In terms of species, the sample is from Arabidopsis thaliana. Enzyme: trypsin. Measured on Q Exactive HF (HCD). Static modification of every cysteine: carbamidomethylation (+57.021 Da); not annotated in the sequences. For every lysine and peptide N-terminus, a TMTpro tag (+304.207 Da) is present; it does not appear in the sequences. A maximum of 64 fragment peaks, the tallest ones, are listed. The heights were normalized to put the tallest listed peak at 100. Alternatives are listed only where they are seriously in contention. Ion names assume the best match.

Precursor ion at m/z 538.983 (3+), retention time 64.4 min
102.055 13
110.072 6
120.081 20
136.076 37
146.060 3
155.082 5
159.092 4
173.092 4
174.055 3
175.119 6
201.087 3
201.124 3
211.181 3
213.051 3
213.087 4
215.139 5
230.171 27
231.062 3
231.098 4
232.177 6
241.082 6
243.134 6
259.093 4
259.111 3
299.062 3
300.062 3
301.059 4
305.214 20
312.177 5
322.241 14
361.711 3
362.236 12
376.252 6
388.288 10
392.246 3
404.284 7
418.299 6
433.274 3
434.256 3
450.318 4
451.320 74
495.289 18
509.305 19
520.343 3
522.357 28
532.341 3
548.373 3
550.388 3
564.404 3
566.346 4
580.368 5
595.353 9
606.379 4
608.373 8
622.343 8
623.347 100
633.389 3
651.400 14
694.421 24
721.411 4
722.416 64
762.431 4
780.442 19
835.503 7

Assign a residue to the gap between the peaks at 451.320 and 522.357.
A gap of 71.037 fits alanine (A), residue mass 71.037.

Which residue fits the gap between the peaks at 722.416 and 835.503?
Spacing 113.087 -> leucine or isoleucine (L/I), residue mass 113.084.

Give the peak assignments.
451.32: y1 +K; 522.36: y2 +A; 651.40: y3 +E; 780.44: y4 +E; 362.24: b1 +G; 509.31: b2 +F; 623.35: b3 +N; 722.42: b4 +V; 835.50: b5 +I; 633.39: y3-H2O; 762.43: y4-H2O; 595.35: a3; 694.42: a4; 173.09: int EA-CO; 201.09: int EA; 215.14: int IE-CO; 231.10: int EE-CO; 241.08: int EE-H2O; 243.13: int IE; 259.09: int EE; 102.06: E immonium; 120.08: F immonium; 305.21: tag ion

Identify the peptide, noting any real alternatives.
GFNVIEEAK (very strong)

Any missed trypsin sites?
No.